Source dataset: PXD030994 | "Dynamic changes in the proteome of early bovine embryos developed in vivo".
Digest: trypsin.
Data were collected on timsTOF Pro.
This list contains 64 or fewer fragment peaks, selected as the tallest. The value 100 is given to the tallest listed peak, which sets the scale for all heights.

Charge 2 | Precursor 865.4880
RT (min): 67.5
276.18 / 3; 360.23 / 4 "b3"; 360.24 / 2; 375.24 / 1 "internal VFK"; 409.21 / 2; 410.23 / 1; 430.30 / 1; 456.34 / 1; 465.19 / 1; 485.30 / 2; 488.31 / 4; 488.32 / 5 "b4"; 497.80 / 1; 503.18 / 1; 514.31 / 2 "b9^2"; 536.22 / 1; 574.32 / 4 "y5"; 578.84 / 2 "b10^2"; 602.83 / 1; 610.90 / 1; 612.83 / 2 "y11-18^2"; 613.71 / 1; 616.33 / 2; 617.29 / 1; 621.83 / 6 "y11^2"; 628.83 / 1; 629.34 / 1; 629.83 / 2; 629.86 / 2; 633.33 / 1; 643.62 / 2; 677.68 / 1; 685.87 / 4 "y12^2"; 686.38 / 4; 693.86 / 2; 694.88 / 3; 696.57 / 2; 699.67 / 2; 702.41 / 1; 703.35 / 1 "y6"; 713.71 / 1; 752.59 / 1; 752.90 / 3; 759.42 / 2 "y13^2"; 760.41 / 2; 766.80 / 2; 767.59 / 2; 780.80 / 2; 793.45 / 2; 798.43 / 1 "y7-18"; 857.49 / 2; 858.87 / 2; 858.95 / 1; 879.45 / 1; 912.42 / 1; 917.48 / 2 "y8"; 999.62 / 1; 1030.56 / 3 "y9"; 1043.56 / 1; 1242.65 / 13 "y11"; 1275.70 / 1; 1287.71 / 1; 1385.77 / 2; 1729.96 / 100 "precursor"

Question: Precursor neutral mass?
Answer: 1728.961 Da = 2 × (m/z − 1.00728).

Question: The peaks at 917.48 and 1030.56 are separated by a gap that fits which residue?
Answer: Observed 113.08, residue mass 113.08, matched to leucine or isoleucine (L/I).

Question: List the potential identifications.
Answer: LVFKPDLTLEEVQAK
Confidence in the match: secure

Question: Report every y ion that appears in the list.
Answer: y5, y6, y8, y9, y11, y12 and y13.

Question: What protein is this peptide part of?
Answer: Beta-1,4-galactosyltransferase (B4GALT4, F6RH18), residues 90 to 104.